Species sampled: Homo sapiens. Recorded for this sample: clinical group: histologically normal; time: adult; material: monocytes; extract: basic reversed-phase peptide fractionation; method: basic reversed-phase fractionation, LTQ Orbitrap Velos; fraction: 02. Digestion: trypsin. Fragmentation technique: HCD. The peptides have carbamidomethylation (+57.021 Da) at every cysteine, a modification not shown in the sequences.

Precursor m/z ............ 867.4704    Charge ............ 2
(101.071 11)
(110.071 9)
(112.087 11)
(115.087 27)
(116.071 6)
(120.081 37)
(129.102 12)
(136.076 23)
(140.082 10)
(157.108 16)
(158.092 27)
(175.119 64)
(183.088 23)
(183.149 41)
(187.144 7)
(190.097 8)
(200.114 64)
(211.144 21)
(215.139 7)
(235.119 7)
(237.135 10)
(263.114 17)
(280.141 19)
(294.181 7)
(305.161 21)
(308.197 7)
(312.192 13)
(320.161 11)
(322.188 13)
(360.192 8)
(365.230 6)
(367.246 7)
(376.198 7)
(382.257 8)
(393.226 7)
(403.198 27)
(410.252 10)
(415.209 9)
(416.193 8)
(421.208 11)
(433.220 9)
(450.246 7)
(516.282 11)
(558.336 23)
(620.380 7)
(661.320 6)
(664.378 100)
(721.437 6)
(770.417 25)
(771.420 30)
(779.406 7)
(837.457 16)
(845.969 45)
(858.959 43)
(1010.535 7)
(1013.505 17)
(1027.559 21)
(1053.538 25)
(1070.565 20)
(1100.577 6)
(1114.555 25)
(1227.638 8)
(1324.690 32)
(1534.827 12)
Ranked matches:
#1 [Carbamyl]-RPLPLTFSDTLQFR (confidence 99%)
Chemical formula: C79H124N22O22 | Calculated mass: 1732.9261 Da | Error: +0.1 ppm | Intensity explained: 62% | Bond coverage: 10 of 13 | Organism: Homo sapiens | Neutral mass: 1732.926 Da | Order not fixed by the main ion series: P2-L3, F7-S8, T10-L11
Fragment matches:
175.12  y_1
322.19  y_2
450.25  y_3
664.38  y_5
779.41  y_6
1013.51  y_8
1114.56  y_9
1227.64  y_10
1324.69  y_11
1534.83  y_13
200.11  b_1
410.25  b_3
721.44  b_6
1070.57  b_9
157.11  y_1-18
158.09  y_1-17
305.16  y_2-17
433.22  y_3-17
280.14  b_2-17
393.23  b_3-17
1053.54  b_9-17
382.26  a_3
858.96  parent-17^2+
183.15  internal PL-28
187.14  internal LT-28
211.14  internal PL
215.14  internal LT
294.18  internal PLT-18
308.20  internal PLP
312.19  internal PLT
661.32  internal PLTFSD
101.07  immonium Q
112.09  immonium R-17
120.08  immonium F